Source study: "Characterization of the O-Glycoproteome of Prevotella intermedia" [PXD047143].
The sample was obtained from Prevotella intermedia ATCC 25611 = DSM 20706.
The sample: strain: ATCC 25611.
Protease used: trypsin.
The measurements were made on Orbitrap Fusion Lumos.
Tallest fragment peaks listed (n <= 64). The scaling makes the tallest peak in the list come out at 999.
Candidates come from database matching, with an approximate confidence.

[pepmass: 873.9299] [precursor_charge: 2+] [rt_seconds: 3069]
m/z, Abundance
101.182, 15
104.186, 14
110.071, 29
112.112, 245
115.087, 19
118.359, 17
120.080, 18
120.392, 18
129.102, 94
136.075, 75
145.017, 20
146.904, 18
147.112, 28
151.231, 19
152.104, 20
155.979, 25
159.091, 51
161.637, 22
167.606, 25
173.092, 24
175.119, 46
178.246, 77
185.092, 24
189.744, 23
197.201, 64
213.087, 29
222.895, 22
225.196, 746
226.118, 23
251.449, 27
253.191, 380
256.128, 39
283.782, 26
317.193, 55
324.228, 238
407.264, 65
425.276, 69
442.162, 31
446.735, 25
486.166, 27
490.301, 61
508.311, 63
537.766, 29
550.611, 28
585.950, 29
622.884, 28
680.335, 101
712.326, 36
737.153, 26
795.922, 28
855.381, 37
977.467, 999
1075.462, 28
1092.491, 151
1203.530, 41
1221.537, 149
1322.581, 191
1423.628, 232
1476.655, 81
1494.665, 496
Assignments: y1 +R 175.119, y3 +AA 317.193, y6 +AYE 680.335, y9 +PAE 977.467, y10 +D 1092.491, y11 +E 1221.537, y12 +T 1322.581, y13 +T 1423.628, y13²⁺ 712.326, y14 +A 1494.665, b2 +[+26.0157]-II 253.191, b3 +A 324.228, b4 +T 425.276, y10-NH3 1075.462, y11-H2O 1203.530, y14-H2O 1476.655, b4-H2O 407.264, b5-H2O 508.311, a1 112.112, a2 225.196, internal AT 173.092, internal DP-CO 185.092, internal DP 213.087, Imm-Y 136.075
Top candidate: [+26.0157]-IIATTEDPAEAYEAAR
Match probability: 0.75
Precursor neutral mass: 1745.845 Da